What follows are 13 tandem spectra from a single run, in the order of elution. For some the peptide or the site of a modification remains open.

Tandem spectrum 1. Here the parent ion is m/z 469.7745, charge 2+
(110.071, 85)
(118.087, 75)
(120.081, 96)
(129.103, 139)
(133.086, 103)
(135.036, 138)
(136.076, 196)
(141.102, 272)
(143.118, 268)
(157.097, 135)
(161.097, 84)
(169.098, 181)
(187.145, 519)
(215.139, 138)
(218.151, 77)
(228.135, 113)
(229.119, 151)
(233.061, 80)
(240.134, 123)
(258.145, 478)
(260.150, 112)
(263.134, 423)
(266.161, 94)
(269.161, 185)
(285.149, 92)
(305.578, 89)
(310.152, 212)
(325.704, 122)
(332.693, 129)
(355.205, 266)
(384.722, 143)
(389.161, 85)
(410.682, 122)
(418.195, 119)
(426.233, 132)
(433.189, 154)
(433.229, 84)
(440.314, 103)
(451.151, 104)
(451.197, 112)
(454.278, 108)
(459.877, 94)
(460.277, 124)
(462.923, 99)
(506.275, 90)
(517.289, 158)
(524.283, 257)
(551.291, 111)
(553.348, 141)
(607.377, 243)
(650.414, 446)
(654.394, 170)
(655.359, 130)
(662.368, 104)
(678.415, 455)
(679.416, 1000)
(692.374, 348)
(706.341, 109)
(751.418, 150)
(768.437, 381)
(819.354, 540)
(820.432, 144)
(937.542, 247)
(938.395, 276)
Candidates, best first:
* AVSQVVHKA (confidence 0.85)
* GLNSIVHKA (confidence 0.10)
More than one sequence is compatible with the scan.
Modifications: none
Molecular formula: C41H71N13O12
Calculated monoisotopic mass: 937.5345 Da
Precursor mass error: -0.1 ppm
Share of listed intensity explained: 19%
Cleavages seen: 6 of 8
Protein's organism: Homo sapiens
Peak labels (first sequence): 110.071 [imm H], 143.118 [a2+], 218.151 [y2+], 240.134 [b3-H2O+], 258.145 [b3+], 332.693 [y6-NH3++], 355.205 [y3+], 384.722 [y7++], 454.278 [y4+], 553.348 [y5+], 751.418 [y7-NH3+], 768.437 [y7+]

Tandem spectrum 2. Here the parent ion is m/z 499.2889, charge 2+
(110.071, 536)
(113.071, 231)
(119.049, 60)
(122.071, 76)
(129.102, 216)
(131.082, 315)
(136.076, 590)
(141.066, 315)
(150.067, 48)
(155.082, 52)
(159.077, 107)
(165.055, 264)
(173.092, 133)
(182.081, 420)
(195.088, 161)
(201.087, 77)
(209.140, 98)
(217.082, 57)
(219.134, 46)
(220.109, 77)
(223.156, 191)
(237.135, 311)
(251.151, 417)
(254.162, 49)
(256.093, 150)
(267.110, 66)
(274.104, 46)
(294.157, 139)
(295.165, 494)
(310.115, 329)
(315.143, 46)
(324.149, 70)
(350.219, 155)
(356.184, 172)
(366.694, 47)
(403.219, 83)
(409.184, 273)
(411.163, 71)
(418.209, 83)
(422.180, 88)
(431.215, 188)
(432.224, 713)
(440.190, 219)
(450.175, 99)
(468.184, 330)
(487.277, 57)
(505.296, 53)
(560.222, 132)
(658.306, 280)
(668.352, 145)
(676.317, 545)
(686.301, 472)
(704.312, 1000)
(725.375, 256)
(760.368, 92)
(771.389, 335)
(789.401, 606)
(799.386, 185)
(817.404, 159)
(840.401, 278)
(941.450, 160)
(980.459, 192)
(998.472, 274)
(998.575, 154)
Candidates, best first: no reliable match

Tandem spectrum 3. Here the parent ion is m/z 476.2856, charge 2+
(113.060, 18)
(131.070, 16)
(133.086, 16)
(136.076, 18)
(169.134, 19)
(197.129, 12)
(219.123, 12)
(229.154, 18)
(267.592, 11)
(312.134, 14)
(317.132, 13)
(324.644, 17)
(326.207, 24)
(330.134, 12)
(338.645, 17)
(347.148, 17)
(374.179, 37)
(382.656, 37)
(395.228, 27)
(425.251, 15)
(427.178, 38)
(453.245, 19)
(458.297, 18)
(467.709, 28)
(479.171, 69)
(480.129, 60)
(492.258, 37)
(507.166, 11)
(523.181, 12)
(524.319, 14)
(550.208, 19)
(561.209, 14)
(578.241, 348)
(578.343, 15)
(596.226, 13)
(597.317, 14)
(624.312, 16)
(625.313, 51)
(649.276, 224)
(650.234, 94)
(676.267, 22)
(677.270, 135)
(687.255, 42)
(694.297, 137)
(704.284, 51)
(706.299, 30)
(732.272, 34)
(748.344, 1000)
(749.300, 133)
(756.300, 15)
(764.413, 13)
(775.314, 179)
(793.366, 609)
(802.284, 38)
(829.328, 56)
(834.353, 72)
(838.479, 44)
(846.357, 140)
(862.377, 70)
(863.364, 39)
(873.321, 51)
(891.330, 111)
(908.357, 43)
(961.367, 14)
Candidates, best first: no confident match

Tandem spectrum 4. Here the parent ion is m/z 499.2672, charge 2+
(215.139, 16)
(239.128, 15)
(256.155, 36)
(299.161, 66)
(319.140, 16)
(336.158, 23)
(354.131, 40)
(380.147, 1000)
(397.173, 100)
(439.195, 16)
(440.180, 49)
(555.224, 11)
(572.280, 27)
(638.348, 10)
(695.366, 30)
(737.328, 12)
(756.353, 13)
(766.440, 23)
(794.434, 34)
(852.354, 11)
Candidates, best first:
* RPVGPMGVNA (confidence 0.85)
Modifications: none
Molecular formula: C42H72N14O12S
Calculated monoisotopic mass: 996.5175 Da
Precursor mass error: +2.4 ppm
Share of listed intensity explained: 6%
Cleavages seen: 3 of 9
Protein's organism: Homo sapiens
Peak labels: 638.348 [b6+], 695.366 [b7+], 766.440 [a8+], 794.434 [b8+]

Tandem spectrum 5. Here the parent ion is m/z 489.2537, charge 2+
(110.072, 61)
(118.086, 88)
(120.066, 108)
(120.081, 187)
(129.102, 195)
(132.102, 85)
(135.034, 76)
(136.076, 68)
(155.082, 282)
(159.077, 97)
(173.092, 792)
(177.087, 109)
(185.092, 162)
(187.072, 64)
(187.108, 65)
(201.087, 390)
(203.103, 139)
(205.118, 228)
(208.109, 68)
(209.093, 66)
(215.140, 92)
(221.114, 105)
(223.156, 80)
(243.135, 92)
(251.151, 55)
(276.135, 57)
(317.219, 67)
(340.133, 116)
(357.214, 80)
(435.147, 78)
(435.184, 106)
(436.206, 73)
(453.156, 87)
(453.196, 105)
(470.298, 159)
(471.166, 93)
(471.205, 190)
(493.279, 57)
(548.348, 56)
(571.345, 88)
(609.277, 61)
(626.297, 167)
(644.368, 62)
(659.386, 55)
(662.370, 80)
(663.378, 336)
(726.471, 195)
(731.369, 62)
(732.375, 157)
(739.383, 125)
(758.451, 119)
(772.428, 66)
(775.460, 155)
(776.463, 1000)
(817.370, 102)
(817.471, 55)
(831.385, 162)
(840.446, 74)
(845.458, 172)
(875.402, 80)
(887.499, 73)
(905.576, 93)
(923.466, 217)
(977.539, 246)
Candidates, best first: unassigned

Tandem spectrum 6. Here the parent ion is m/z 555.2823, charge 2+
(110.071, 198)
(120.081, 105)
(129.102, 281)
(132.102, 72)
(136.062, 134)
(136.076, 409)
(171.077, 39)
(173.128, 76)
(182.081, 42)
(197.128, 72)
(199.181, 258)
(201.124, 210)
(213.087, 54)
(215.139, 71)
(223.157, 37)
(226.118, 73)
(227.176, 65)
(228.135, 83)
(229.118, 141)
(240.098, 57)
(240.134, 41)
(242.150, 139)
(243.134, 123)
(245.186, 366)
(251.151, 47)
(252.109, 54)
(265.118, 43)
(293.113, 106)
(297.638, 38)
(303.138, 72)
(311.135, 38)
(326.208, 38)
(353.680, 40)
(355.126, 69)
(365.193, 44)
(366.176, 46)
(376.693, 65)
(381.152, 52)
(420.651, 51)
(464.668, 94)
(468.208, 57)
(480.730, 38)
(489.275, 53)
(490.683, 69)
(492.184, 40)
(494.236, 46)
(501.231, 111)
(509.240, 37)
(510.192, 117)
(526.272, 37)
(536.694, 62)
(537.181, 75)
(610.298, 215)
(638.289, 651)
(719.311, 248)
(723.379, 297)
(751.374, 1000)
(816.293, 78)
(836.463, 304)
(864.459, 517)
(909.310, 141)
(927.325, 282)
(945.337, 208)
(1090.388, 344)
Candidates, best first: not identified

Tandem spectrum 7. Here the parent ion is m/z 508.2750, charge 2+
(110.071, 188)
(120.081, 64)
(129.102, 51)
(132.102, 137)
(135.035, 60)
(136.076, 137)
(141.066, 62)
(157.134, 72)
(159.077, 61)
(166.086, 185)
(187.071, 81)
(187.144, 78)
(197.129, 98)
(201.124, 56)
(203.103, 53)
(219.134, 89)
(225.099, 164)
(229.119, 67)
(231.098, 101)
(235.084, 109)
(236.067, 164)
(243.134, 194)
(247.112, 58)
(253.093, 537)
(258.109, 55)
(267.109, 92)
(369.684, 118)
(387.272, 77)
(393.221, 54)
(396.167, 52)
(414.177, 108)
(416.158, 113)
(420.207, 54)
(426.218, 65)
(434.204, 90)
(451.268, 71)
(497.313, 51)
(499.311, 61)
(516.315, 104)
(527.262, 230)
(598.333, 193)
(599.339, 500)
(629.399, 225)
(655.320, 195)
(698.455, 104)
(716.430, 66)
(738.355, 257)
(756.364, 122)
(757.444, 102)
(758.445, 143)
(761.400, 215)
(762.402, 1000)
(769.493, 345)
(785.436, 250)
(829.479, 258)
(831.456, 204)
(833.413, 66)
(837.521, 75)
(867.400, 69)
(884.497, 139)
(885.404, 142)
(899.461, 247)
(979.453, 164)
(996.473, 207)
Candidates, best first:
* GEAELELRV (confidence 0.90)
Modifications: none
Molecular formula: C43H74N12O16
Calculated monoisotopic mass: 1014.5346 Da
Precursor mass error: +0.9 ppm
Share of listed intensity explained: 11%
Cleavages seen: 5 of 8
Protein's organism: Homo sapiens
Peak labels: 159.077 [a2+], 187.071 [b2+], 258.109 [b3+], 387.272 [y3+], 516.315 [y4+], 629.399 [y5+], 758.445 [y6+], 829.479 [y7+]

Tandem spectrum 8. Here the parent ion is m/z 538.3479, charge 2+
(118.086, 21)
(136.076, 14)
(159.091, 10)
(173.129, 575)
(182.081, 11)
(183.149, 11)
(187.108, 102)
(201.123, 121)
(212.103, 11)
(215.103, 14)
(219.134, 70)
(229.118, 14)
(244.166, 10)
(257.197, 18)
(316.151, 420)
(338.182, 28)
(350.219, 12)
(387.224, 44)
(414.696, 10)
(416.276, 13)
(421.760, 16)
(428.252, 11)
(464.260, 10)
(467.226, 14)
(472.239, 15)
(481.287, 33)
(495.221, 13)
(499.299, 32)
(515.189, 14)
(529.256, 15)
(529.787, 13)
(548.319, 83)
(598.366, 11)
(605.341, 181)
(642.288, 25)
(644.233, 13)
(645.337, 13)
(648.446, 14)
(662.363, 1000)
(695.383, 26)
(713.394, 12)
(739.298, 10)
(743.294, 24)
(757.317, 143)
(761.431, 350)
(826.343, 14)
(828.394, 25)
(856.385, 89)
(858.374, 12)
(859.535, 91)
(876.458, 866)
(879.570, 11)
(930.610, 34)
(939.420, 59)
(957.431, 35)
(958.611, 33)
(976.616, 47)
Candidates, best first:
* VPIKPLPNVV (confidence 0.70)
Peak labels: 118.086 [y1+], 421.760 [b8-NH3++], 428.252 [y4+], 648.446 [b6+], 859.535 [b8+], 879.570 [y8+], 930.610 [a9+], 958.611 [b9+], 976.616 [y9+]
Further peaks fit a co-eluting peptide: SLDVGGPLRY/2 at m/z 538.79, with 182.081 [y1+], 201.123 [b2+], 316.151 [b3+], 338.182 [y2+], 472.239 [b5+], 548.319 [y4+], 605.341 [y5+], 662.363 [y6+], 761.431 [y7+], 876.458 [y8+]

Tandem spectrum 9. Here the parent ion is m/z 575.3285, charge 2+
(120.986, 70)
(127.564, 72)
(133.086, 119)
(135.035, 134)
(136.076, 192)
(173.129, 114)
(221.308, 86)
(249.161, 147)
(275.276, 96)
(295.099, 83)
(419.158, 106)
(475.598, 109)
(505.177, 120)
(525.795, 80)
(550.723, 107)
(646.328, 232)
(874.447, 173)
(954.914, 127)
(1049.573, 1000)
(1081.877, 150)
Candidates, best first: unknown

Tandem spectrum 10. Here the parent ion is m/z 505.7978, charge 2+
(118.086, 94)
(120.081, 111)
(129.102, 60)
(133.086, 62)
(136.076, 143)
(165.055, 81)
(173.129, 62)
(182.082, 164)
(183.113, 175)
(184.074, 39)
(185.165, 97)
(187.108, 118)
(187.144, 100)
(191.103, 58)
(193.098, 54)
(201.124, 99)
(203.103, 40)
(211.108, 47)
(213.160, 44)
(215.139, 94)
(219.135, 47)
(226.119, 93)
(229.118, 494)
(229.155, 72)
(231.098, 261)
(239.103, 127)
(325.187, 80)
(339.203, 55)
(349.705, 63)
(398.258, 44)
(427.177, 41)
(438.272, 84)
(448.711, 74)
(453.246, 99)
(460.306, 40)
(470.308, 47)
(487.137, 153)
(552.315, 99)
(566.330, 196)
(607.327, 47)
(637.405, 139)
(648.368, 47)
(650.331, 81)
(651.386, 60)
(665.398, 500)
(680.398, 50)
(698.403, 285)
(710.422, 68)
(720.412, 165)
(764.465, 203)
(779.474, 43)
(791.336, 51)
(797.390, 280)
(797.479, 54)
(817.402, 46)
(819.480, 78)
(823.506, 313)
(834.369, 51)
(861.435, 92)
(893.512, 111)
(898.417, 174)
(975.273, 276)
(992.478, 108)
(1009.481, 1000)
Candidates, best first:
* LPQVQVVEV (confidence 0.95)
Modifications: none
Molecular formula: C46H79N11O14
Calculated monoisotopic mass: 1009.5808 Da
Precursor mass error: +0.2 ppm
Share of listed intensity explained: 27%
Cleavages seen: 6 of 8
Protein's organism: Homo sapiens
Peak labels: 118.086 [y1+], 229.118 [y2-H2O+], 325.187 [internal PQV], 339.203 [b3+], 438.272 [b4+], 453.246 [internal PQVQ], 552.315 [internal PQVQV], 566.330 [b5+], 637.405 [a6+], 648.368 [b6-NH3+], 651.386 [internal PQVQVV], 665.398 [b6+], 764.465 [b7+], 893.512 [b8+]

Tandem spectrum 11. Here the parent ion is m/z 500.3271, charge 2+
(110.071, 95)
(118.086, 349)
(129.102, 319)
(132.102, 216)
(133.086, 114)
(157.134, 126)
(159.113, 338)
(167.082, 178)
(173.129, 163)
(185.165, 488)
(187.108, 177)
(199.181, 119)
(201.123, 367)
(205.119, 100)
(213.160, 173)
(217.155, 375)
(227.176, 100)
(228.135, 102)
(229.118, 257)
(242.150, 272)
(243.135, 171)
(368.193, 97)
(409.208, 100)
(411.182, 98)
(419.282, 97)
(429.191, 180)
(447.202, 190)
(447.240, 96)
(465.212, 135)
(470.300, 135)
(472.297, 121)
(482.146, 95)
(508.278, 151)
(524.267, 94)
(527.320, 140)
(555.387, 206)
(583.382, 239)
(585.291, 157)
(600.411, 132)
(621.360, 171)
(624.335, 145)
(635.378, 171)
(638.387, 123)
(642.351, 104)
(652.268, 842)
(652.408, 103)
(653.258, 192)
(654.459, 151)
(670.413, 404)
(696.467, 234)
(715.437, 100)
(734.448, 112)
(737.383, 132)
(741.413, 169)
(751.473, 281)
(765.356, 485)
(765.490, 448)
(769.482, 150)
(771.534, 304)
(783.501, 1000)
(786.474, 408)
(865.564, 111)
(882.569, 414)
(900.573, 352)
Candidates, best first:
* VEKILLSVV (confidence 0.98)
Modifications: none
Molecular formula: C47H86N10O13
Calculated monoisotopic mass: 998.6376 Da
Precursor mass error: +2.1 ppm
Share of listed intensity explained: 33%
Cleavages seen: 7 of 8
Protein's organism: Homo sapiens
Peak labels: 118.086 [y1+], 201.123 [a2+], 217.155 [y2+], 229.118 [b2+], 470.300 [b4+], 555.387 [a5+], 583.382 [b5+], 696.467 [b6+], 765.490 [b7-H2O+], 771.534 [y7+], 783.501 [b7+], 882.569 [b8+], 900.573 [y8+]

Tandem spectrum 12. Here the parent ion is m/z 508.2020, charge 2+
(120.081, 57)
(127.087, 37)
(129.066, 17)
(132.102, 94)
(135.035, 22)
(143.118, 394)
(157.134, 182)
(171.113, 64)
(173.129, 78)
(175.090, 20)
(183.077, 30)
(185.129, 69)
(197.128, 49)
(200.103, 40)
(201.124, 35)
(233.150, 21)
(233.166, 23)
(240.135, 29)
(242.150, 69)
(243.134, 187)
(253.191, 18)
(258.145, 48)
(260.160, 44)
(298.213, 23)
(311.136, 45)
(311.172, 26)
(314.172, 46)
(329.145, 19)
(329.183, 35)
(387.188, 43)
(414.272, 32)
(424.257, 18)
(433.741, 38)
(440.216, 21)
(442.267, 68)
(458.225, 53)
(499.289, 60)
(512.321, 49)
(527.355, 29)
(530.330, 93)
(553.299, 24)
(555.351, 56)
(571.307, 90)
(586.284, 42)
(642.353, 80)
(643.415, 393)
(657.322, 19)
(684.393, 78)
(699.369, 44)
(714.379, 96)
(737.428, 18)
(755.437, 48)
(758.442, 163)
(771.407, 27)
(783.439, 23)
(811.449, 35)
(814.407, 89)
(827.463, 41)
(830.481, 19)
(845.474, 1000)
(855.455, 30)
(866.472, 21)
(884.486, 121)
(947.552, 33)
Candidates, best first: no reliable match

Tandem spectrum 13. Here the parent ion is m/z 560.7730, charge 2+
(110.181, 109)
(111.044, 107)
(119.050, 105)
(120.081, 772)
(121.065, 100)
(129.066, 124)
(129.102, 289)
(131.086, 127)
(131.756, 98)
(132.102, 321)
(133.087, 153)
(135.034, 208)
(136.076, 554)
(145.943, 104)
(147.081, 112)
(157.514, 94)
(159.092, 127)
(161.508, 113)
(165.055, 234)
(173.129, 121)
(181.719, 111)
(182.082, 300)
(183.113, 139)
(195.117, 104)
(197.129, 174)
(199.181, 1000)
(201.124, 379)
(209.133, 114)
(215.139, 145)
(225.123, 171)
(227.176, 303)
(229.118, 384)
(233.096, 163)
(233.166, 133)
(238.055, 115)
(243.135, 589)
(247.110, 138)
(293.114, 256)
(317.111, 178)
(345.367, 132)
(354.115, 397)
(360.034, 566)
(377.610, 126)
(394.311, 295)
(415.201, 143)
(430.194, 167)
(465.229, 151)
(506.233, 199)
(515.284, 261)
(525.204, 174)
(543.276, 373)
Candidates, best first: no peptide assigned

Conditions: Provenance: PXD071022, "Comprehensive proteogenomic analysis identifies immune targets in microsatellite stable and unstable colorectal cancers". Taxon: Homo sapiens. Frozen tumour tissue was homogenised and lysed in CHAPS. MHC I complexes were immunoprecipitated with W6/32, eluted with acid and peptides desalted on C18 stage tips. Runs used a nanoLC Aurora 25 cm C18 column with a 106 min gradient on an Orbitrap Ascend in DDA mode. Sample details: material: primary tumor tissue (large intestine); clinical group: mucinous adenocarcinoma; extract: HLA class I peptides (W6/32 immunoprecipitation). Measurement was carried out with no protease digestion. Spectra were acquired on Orbitrap Ascend.